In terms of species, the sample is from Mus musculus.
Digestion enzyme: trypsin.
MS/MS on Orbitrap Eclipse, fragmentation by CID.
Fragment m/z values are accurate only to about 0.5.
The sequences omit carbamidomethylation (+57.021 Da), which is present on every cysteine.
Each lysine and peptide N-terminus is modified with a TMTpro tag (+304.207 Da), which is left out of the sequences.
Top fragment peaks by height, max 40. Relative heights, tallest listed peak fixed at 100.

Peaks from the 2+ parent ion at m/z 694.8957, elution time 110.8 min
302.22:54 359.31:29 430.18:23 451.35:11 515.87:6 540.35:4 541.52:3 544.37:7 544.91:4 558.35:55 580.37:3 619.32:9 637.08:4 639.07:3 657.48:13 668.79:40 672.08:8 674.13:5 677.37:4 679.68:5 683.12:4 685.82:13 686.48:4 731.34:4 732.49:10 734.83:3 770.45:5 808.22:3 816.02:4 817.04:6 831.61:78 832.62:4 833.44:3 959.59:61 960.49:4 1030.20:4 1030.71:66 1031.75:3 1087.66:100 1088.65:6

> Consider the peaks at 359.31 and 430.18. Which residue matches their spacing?
Spacing 70.87 -> alanine (A), residue mass 71.04.

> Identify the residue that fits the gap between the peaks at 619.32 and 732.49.
Gap: 113.17 | Match: leucine or isoleucine (L/I) | Residue mass: 113.08

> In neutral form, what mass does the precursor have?
Mass (neutral) 1387.777 Da, computed as (m/z − 1.00728) × 2.

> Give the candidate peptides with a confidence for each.
AGSVLVQAGPW
Assignment confidence: secure, 99%

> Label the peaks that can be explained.
  1087.66 b9
  831.61 b6
  1030.71 b8
  959.59 b7
  558.35 y5
  302.22 y2
  359.31 y3
  430.18 y4
  685.82 precursor-H2O 2+
  657.48 y6
  732.49 b5
  619.32 b4
  1088.65 b9 13C
  770.45 y7
  540.35 y5-H2O
  832.62 b6 13C
  960.49 b7 13C
  1031.75 b8 13C